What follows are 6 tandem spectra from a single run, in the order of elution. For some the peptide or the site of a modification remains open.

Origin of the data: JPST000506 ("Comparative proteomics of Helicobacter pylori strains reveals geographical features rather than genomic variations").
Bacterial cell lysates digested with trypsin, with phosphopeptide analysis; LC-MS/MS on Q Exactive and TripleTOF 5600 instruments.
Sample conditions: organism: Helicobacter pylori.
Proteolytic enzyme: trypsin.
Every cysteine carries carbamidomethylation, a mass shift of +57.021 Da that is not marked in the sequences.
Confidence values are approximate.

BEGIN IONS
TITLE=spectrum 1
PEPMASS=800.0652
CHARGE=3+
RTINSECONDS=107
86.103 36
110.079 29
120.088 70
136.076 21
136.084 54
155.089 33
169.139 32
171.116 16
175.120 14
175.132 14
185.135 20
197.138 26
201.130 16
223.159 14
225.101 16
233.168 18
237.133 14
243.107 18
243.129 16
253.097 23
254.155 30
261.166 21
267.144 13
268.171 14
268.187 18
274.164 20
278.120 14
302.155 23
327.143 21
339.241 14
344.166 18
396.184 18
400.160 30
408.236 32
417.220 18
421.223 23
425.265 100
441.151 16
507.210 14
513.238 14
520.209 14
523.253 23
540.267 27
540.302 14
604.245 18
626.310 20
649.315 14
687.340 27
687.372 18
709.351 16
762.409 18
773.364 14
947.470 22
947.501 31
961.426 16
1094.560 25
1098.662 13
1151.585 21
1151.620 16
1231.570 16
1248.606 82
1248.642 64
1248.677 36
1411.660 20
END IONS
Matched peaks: imm Y 136.076 | b2 171.116 | y1 175.120 | b3 268.171 | internal FDH 400.160 | y3-NH3 408.236 | y3 425.265 | y4-NH3 523.253 | y7 947.501 | y8 1094.560 | y9 1151.585 | y10 1248.642
Likeliest peptide: LGPVYTNQNYPGFFIFDHLR, probability 0.90
Mods: none; Calculated mass: 2397.1906 Da; Precursor error: -7.0 ppm; Intensity explained: 25%; Residues the ladder does not order: L1-G2, V4-Y10, F14-D17, H18-L19

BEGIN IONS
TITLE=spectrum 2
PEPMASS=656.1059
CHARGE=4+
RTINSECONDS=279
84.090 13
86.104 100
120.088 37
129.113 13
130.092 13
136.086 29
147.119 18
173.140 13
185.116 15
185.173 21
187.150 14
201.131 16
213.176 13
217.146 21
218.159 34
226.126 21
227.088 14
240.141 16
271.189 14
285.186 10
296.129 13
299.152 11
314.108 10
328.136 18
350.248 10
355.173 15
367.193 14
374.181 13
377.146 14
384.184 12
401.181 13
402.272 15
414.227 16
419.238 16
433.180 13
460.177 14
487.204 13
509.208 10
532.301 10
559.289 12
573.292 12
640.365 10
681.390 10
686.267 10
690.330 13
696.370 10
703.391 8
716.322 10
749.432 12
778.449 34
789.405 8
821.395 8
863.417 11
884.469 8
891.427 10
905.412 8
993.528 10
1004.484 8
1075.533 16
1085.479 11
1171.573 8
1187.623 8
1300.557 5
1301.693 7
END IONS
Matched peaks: y4 402.272 | y13^2 703.391 | b8 789.405 | b9-H2O 884.469 | y9 993.528
Likeliest peptide: IVVTGMGMINSLGLNKEDSFLAIAK, probability 0.60 / something unlisted, probability 0.40

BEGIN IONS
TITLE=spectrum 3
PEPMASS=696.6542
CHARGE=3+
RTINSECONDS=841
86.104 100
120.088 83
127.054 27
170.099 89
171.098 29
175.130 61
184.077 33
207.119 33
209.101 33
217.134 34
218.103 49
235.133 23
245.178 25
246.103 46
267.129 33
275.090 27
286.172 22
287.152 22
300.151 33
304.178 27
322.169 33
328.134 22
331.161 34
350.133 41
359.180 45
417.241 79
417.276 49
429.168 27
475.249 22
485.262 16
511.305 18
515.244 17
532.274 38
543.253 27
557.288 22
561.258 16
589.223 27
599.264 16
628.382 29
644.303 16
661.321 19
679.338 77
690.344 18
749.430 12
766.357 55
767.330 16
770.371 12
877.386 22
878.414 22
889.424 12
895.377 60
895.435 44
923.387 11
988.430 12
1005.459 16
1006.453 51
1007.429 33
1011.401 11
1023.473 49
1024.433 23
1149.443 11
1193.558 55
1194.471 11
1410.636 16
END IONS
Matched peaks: internal SFD 350.133 | b3 359.180 | y3 417.241 | y4-NH3 515.244 | y4 532.274 | y5-H2O 661.321 | y5 679.338 | b8-H2O 877.386 | b8 895.377 | y8-H2O 1005.459 | y8-NH3 1006.453 | y8 1023.473 | b11 1193.558 | y12 1410.636
Likeliest peptide: NMITAFGCGIQESFDIER, probability 0.90
Mods: only the fixed ones; Calculated mass: 2086.9452 Da; Precursor error: -2.1 ppm; Intensity explained: 28%; Species: Helicobacter pylori; Residues the ladder does not order: N1-I3, T4-F6, G7-C8, G9-I10, E12-S13, I16-R18

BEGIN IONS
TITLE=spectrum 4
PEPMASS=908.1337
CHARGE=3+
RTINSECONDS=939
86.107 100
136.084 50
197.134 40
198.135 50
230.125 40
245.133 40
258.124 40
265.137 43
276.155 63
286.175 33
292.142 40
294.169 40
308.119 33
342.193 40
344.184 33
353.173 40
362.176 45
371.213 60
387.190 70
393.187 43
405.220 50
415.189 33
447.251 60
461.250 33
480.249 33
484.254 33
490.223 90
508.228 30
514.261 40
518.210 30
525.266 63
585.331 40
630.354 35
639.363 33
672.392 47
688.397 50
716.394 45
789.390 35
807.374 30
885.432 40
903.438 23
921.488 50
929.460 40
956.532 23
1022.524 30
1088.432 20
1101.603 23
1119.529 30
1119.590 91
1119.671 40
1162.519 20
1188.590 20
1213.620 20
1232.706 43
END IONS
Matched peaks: y2 276.155 | b3 286.175 | y6-NH3^2 371.213 | y3-NH3 387.190 | y7^2 461.250 | internal PTYQ 490.223 | b5-H2O 525.266 | internal PTYQLL 716.394 | y7 921.488 | y8 1022.524 | y9-H2O 1101.603 | y9 1119.590 | b11-H2O 1213.620 | y10 1232.706
Likeliest peptide: TALQELTQAQFCVIPTYQLLQEK, probability 0.60 / something unlisted, probability 0.40

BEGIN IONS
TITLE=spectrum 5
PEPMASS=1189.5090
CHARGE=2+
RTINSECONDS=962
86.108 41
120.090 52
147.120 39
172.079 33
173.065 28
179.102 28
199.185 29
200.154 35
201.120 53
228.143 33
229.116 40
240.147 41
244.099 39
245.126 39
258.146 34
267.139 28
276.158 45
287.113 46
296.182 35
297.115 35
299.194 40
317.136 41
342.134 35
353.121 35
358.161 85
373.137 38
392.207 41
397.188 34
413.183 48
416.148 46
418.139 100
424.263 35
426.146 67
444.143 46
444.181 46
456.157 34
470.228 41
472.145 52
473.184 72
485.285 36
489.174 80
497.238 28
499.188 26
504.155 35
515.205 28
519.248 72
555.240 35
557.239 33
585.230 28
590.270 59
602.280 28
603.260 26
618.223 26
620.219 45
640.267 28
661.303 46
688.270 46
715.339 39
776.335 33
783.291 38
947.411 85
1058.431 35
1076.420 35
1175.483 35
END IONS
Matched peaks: y2-H2O 258.146 | y2 276.158 | internal LED 358.161 | internal NEE 373.137 | b4 418.139 | y4 519.248 | y5 590.270 | b6 620.219 | y6 661.303 | y7 776.335 | y9 947.411 | y10-H2O 1058.431
Likeliest peptide: MDGNMAILEDIVEGNDAANEEK, probability 0.90
Mods: none; Calculated mass: 2377.0414 Da; Precursor error: -15.9 ppm; Intensity explained: 25%; Species: Helicobacter pylori; Residues the ladder does not order: M1-N4, M5-A6, I7-E13, G14-N15, N19-E20, E21-K22

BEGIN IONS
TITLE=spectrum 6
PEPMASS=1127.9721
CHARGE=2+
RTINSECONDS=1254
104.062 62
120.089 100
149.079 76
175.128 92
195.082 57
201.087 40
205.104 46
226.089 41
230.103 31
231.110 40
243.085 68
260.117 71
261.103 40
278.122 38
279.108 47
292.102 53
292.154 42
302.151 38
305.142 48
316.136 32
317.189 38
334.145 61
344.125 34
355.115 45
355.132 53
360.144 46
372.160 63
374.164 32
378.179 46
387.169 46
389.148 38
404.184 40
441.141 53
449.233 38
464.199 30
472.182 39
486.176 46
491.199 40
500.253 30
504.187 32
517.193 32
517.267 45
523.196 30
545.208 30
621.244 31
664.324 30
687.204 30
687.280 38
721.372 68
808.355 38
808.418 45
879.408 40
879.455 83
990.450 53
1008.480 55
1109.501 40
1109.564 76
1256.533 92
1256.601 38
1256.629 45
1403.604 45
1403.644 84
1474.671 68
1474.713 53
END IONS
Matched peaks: y3-NH3 387.169 | b3 389.148 | y3 404.184 | y4-NH3 500.253 | y4 517.267 | y6 721.372 | y9-H2O 990.450 | y9 1008.480 | y10 1109.501 | y11 1256.601 | y12 1403.644 | y13 1474.713
Likeliest peptide: MQENYDAFFTEASGFLNDR, probability 0.99
Mods: none; Calculated mass: 2253.9637 Da; Precursor error: -15.1 ppm; Intensity explained: 19%; Species: Helicobacter pylori; Residues the ladder does not order: M1-E3, N4-D6, E11-S13, G14-F15, N17-R19